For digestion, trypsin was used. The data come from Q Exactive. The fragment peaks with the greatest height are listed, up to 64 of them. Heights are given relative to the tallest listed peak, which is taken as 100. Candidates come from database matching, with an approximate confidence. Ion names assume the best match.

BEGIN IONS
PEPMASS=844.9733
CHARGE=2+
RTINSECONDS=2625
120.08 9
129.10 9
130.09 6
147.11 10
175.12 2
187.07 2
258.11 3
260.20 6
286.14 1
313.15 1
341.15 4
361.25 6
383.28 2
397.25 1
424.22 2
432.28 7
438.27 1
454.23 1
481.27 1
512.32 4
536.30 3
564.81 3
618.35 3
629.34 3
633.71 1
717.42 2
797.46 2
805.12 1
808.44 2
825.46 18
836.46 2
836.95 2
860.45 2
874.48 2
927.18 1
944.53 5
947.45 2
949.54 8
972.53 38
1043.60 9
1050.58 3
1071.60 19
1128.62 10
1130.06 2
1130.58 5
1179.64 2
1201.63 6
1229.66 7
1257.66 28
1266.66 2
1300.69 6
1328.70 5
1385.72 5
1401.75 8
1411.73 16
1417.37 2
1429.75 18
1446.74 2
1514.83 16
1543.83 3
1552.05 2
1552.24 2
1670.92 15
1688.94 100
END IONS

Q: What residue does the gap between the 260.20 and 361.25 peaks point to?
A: Gap 101.05: threonine (T), residue mass 101.05.

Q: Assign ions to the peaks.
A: 120.08 -> immonium F; 129.10 -> y1-H2O; 130.09 -> y1-NH3; 147.11 -> y1; 187.07 -> GE internal; 258.11 -> EQ internal; 260.20 -> y2; 286.14 -> VGE internal; 361.25 -> y3; 383.28 -> b3; 432.28 -> y4; 512.32 -> b4; 536.30 -> b10++; 564.81 -> b11++; 618.35 -> y6; 629.34 -> b12++; 717.42 -> y7; 797.46 -> a8; 808.44 -> b8-NH3; 825.46 -> b8; 836.46 -> parent-NH3++; 944.53 -> a9; 972.53 -> b9; 1043.60 -> a10; 1071.60 -> b10; 1128.62 -> b11; 1229.66 -> a12; 1257.66 -> b12; 1328.70 -> b13; 1401.75 -> y14-H2O; 1411.73 -> b14-H2O; 1429.75 -> b14; 1514.83 -> y15-H2O; 1688.94 -> parent

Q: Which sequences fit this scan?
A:
- RLIEQGGAFVGEATIK - 99%

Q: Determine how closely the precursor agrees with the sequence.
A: m/z calculated: 844.9701. Resulting error: +3.7 ppm.

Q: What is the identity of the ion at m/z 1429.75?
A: The signal at m/z 1429.75 corresponds to b14, namely the first 14 residues (RLIEQGGAFVGEAT), charge 1+.

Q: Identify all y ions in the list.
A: y1, y2, y3, y4, y6 and y7.

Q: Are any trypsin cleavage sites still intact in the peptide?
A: 1, located after R1.